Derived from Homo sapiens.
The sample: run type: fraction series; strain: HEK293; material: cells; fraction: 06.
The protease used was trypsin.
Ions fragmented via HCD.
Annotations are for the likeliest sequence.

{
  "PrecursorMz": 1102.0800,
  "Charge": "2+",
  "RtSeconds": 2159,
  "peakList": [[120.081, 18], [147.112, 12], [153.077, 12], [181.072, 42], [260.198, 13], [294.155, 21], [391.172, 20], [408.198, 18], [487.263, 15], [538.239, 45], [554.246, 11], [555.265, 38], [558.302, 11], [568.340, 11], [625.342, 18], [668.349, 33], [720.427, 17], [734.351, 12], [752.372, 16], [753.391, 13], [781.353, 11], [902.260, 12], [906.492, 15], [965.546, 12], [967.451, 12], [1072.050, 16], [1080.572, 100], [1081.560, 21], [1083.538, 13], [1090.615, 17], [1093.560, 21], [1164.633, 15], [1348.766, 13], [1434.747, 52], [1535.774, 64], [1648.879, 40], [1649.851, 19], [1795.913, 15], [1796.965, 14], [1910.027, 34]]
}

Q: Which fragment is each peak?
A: 147.112 is y1; 260.198 is y2; 720.427 is y6; 906.492 is y8; 1090.615 is y10; 1434.747 is y13; 1535.774 is y14; 1648.879 is y15; 181.072 is b1; 294.155 is b2; 408.198 is b3; 555.265 is b4; 668.349 is b5; 391.172 is b3-NH3; 538.239 is b4-NH3; 752.372 is b6-NH3; 967.451 is b8-H2O; 153.077 is a1; 1093.560 is prec-NH3++; 120.081 is imm F

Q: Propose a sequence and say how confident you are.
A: (carb)-HLNFLTSEQALADFAELIK
Est. probability: 0.99
Next best: -

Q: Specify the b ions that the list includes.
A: b1, b2, b3, b4 and b5.

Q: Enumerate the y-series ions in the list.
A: y1, y2, y6, y8, y10, y13, y14 and y15.

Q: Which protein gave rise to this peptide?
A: Lysosomal Pro-X carboxypeptidase (PRCP, P42785), residues 141 to 159.